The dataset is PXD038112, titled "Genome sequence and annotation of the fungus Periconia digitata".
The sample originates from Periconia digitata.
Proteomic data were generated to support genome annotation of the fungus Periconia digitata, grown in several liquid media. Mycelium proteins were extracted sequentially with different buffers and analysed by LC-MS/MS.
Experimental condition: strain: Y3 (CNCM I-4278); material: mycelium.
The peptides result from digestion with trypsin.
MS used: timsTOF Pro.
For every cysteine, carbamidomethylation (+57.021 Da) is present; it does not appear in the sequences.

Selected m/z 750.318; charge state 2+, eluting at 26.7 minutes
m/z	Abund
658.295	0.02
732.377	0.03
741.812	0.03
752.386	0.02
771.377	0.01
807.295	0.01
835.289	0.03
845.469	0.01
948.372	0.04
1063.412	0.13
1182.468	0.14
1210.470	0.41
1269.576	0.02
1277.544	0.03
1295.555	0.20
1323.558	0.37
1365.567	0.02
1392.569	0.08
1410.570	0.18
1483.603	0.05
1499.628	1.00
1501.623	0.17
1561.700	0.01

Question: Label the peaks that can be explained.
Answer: 741.812 = p-NH3^2+ | 807.295 = a7 | 835.289 = b7 | 948.372 = b8 | 1063.412 = b9 | 1182.468 = a10 | 1210.470 = b10 | 1269.576 = y11 | 1295.555 = a11 | 1323.558 = b11 | 1392.569 = b12-H2O | 1410.570 = b12 | 1499.628 = p

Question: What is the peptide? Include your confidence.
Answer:
- DDDTNHHIDFISA, probability 0.99

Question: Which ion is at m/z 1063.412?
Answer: The peak at m/z 1063.412 comes from b9, that is, the first 9 residues (DDDTNHHID), charge 1+.

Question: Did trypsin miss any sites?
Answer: No site was missed.

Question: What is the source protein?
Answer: Ubiquitin-activating enzyme E1 1 (PDIGIT_LOCUS1867, A0A9W4U4U1), residues 831 to 843.

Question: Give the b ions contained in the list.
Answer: b7, b8, b9, b10, b11 and b12.